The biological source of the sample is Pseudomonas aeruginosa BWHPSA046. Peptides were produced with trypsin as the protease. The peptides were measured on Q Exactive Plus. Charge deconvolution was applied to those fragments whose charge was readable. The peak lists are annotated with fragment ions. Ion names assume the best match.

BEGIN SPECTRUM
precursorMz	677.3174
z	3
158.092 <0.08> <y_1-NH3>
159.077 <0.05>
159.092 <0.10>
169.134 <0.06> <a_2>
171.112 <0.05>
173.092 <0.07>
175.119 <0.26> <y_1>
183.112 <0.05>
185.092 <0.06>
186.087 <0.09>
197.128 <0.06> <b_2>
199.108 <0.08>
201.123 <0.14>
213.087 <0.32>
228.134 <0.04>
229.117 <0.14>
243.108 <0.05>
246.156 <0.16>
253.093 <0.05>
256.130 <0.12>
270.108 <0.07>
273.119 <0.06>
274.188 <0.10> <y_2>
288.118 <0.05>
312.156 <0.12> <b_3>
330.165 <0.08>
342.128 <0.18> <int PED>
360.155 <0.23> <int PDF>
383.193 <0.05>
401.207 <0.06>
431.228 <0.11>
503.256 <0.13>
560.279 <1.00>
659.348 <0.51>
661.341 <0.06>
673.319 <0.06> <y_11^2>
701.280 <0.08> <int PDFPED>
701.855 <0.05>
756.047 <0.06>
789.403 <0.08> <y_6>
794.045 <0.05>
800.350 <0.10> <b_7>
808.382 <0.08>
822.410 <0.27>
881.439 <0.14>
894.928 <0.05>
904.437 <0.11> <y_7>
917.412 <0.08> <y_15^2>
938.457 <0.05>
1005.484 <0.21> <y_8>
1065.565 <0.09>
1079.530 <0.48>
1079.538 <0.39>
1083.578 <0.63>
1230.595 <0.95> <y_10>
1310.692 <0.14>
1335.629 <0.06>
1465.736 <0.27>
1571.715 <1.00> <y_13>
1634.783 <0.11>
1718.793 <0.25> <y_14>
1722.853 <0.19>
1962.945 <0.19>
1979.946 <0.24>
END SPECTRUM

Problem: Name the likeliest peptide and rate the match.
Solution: VPDFPEDPQTDEEKEVR
Certainty: 99%

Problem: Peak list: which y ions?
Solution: y1, y2, y6, y7, y8, y10, y11, y13, y14 and y15.